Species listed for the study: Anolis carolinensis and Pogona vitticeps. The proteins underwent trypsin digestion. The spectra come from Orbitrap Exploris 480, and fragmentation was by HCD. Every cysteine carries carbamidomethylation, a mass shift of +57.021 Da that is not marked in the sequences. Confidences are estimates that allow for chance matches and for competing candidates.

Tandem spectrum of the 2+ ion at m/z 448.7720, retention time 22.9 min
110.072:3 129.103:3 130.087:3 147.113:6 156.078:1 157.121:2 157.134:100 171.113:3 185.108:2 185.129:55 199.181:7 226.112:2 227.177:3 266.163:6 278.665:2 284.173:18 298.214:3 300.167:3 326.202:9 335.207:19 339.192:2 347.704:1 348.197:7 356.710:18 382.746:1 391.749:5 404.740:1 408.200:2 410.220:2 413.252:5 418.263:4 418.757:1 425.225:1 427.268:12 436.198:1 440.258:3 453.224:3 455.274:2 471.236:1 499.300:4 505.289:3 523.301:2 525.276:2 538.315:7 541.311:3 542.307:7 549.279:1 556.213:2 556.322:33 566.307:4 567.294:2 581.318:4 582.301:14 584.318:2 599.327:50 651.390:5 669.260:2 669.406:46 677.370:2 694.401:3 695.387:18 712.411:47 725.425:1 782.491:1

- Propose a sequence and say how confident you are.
  #1 ALLGSK(+43.01)HK, 90%

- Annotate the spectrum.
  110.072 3 imm. H
129.103 3 y1-H2O
130.087 3 y1-NH3
147.113 6 y1
156.078 1 none
157.121 2 none
157.134 100 a2
171.113 3 LG internal
185.108 2 none
185.129 55 b2
199.181 7 LL-CO internal
226.112 2 none
227.177 3 LL internal
266.163 6 y2-H2O
278.665 2 none
284.173 18 y2
298.214 3 b3
300.167 3 y5++
326.202 9 none
335.207 19 none
339.192 2 none
347.704 1 y6-H2O++
348.197 7 y6-NH3++
356.710 18 y6++
382.746 1 none
391.749 5 none
404.740 1 y7-NH3++
408.200 2 none
410.220 2 none
413.252 5 y7++
418.263 4 none
418.757 1 none
425.225 1 none
427.268 12 none
436.198 1 none
440.258 3 p-NH3++
453.224 3 GSK(+43.01)H internal
455.274 2 y3
471.236 1 none
499.300 4 none
505.289 3 none
523.301 2 none
525.276 2 y4-NH3
538.315 7 none
541.311 3 none
542.307 7 y4
549.279 1 none
556.213 2 none
556.322 33 none
566.307 4 none
567.294 2 none
581.318 4 y5-H2O
582.301 14 y5-NH3
584.318 2 none
599.327 50 y5
651.390 5 none
669.260 2 none
669.406 46 none
677.370 2 none
694.401 3 y6-H2O
695.387 18 y6-NH3
712.411 47 y6
725.425 1 none
782.491 1 none

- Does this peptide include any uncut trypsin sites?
  It has none.

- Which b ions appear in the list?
  b2 and b3.